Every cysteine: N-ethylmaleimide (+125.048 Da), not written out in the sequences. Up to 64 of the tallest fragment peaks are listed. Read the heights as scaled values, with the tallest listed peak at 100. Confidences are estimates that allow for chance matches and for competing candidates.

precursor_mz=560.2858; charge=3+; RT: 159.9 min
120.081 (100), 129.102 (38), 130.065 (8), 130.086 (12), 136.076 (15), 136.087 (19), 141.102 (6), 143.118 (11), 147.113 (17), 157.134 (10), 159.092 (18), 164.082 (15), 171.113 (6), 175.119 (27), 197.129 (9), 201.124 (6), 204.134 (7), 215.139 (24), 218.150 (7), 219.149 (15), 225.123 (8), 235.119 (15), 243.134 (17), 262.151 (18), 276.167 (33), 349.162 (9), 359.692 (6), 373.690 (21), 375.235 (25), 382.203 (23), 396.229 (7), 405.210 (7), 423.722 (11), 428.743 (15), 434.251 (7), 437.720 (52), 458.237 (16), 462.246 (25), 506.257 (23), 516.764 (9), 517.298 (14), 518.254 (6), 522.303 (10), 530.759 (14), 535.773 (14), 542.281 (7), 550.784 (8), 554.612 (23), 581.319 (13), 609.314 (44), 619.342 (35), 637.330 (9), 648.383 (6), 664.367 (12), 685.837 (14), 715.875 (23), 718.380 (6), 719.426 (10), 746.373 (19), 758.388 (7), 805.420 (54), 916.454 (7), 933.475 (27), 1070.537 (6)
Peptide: (+26)-HANLFHQWLTETR
Assignment confidence: 85%
Mods: an acetaldehyde adduct on the N-terminus; Precursor error: -1.2 ppm; Intensity explained: 62%; Neutral mass: 1677.836 Da
Labelled peaks:
175.12,y1
276.17,y2
405.21,y3
506.26,y4
619.34,y5
805.42,y6
933.48,y7
1070.54,y8
535.77,y8^2
758.39,y12^2
164.08,b1
235.12,b2
349.16,b3
462.25,b4
609.31,b5
746.37,b6
373.69,b6^2
437.72,b7^2
530.76,b8^2
916.45,y7-NH3
458.24,y7-H2O^2
136.09,a1
434.25,a4
581.32,a5
718.38,a6
554.61,precursor-NH3^3
197.13,LT-H2O internal
215.14,LT internal
120.08,immonium F
159.09,immonium W

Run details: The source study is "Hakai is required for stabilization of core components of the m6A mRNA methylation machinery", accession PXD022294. The material is from Drosophila melanogaster. Experimental condition: strain: S2R+; material: cells; genotype: control knockdown (lacZ dsRNA). The proteins were cleaved with trypsin. Acquisition: HCD on Q Exactive Plus.